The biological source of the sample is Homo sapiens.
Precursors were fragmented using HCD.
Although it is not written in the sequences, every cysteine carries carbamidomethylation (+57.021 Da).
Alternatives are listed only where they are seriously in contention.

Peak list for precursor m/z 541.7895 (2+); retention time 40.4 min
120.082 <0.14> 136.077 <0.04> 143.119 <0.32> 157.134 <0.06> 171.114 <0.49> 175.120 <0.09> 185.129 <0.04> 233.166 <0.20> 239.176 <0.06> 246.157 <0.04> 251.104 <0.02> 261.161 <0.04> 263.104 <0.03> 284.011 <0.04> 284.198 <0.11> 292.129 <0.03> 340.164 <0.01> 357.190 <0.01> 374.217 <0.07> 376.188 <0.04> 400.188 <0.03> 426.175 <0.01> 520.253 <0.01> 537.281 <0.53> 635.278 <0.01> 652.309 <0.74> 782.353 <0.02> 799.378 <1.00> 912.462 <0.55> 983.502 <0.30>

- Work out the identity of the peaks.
  175.120 -> y1+, 246.157 -> y2+, 374.217 -> y3+, 537.281 -> y4+, 652.309 -> y5+, 799.378 -> y6+, 400.188 -> y6++, 912.462 -> y7+, 983.502 -> y8+, 171.114 -> b2+, 284.198 -> b3+, 357.190 -> y3-NH3+, 520.253 -> y4-NH3+, 635.278 -> y5-NH3+, 782.353 -> y6-NH3+, 143.119 -> a2+, 157.134 -> internal-AL-CO, 185.129 -> internal-AL, 233.166 -> internal-LF-CO, 261.161 -> internal-LF, 263.104 -> internal-FD, 292.129 -> internal-YQ, 376.188 -> internal-LFD, 120.082 -> F immonium, 136.077 -> Y immonium

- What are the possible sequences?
  VALFDYQAR (confidence 99%)

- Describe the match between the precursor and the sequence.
  Calculated m/z 541.7851 implies an error of +8.1 ppm.

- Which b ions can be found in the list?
  b2 and b3.

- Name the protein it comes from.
  Tyrosine-protein kinase FRK (FRK, P42685), residues 48 to 56.